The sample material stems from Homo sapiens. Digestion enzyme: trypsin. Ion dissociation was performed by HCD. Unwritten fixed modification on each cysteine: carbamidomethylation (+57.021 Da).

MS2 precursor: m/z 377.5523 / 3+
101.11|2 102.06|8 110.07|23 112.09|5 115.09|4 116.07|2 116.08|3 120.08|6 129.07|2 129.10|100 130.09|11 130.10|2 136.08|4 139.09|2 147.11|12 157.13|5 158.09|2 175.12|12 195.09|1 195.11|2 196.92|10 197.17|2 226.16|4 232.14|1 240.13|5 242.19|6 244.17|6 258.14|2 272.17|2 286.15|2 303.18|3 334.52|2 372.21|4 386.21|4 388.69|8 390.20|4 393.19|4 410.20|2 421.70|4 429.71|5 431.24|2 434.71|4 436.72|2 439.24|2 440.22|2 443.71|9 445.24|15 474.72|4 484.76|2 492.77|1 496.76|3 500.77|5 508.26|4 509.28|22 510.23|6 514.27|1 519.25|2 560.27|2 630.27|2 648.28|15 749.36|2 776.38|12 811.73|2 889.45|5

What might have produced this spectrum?
1. LKIKEENEK, 99%

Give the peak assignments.
147.11 (y1); 390.20 (y3); 648.28 (y5); 776.38 (y6); 388.69 (y6(2+)); 889.45 (y7); 445.24 (y7(2+)); 509.28 (y8(2+)); 242.19 (b2); 492.77 (b8(2+)); 129.10 (y1-H2O); 130.09 (y1-NH3); 258.14 (y2-H2O); 630.27 (y5-H2O); 436.72 (y7-NH3(2+)); 500.77 (y8-NH3(2+)); 101.11 (imm K); 102.06 (imm E)

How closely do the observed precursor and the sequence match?
The expected m/z is 377.5520, making the error +0.7 ppm.

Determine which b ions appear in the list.
b2 and b8.

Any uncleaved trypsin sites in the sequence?
Missed cleavage count: 2; located after K2 and K4.

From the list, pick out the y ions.
y1, y3, y5, y6, y7 and y8.